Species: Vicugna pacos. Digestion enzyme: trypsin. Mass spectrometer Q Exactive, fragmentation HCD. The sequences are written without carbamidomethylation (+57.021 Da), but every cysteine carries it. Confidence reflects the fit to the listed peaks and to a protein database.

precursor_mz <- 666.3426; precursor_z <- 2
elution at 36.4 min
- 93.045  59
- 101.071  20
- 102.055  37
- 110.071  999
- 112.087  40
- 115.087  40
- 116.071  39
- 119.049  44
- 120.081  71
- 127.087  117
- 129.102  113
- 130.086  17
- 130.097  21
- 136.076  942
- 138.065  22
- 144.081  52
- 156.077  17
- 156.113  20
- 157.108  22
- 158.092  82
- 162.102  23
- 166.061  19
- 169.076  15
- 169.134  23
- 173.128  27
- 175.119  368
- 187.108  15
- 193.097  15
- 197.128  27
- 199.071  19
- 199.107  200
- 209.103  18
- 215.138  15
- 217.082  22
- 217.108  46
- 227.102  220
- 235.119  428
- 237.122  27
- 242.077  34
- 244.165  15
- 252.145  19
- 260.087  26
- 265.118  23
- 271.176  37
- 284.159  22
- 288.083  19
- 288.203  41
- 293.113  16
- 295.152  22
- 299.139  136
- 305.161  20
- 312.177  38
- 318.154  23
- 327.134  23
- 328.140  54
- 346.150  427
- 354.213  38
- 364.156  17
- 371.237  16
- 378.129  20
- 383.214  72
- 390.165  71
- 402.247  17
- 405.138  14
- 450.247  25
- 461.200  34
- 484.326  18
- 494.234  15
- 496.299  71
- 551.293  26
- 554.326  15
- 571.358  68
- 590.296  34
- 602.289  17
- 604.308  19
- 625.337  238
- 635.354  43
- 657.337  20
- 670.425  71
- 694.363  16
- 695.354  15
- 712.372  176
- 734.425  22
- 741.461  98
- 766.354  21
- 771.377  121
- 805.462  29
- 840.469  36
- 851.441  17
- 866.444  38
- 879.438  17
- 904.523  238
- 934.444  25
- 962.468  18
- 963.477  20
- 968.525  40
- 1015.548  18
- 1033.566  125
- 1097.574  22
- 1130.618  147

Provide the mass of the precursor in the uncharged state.
Applying (m/z − 1.00728) × 2 yields 1330.671 Da.

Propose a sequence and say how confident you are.
HPEYAVSLM[Oxidation]LR - very strong, 99%

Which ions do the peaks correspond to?
102.055,imm. E
110.071,imm. H
112.087,imm. R-NH3
136.076,imm. Y
157.108,y1-H2O
158.092,y1-NH3
175.119,y1
187.108,int VS
199.107,int PE-CO
217.108,b2-H2O
227.102,int PE
235.119,b2
265.118,int EY-CO
271.176,y2-NH3
288.203,y2
293.113,int EY
346.150,b3-H2O
364.156,b3
371.237,y3-CH4SO
390.165,int PEY
461.200,int PEYA
484.326,y4-CH4SO
571.358,y5-CH4SO
635.354,y5
657.337,precursor-H2O++
670.425,y6-CH4SO
734.425,y6
741.461,y7-CH4SO
766.354,b7-H2O
805.462,y7
879.438,b8-H2O
904.523,y8-CH4SO
968.525,y8
1033.566,y9-CH4SO
1097.574,y9
1130.618,y10-CH4SO

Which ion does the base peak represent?
m/z 110.071 is imm. H: the immonium ion of histidine.